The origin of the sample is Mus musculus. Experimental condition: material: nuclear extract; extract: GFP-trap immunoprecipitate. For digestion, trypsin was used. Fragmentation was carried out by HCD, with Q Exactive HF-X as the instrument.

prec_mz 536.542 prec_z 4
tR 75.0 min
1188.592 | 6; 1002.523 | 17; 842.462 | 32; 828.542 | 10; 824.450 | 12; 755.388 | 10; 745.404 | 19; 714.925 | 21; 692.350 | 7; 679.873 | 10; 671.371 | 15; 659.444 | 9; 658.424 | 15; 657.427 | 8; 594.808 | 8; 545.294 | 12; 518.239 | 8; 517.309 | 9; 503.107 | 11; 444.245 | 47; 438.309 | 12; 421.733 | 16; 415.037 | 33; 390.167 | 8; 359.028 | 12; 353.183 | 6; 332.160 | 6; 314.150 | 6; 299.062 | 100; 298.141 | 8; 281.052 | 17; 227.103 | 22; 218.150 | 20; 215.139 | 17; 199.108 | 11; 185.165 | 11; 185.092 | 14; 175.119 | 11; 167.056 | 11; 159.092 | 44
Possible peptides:
1. DKDKALPSFWIPSLTPEAK (prob. 0.90)
Mods: none
Theoretical neutral mass: 2142.1361 Da
Intensity explained: 51%
Cleavages seen: 8 of 18
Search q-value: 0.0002
Precursor neutral mass: 2142.139 Da
Residues the ladder does not order: D1-L6, P7-F9, S13-L14, P16-E17, A18-K19
Peaks accounted for:
y2: 218.150
y4: 444.245
y5: 545.294
y7: 745.404
y8: 842.462
y8^2: 421.733
b6: 671.371
b9: 1002.523
b10: 1188.592
b10^2: 594.808
y8-18: 824.450
b2-17: 227.103
int PS: 185.092
int TP: 199.108
int LT: 215.139
int PEA: 298.141
int PSF-18: 314.150
int PSF: 332.160
int PSFW: 518.239
immonium W: 159.092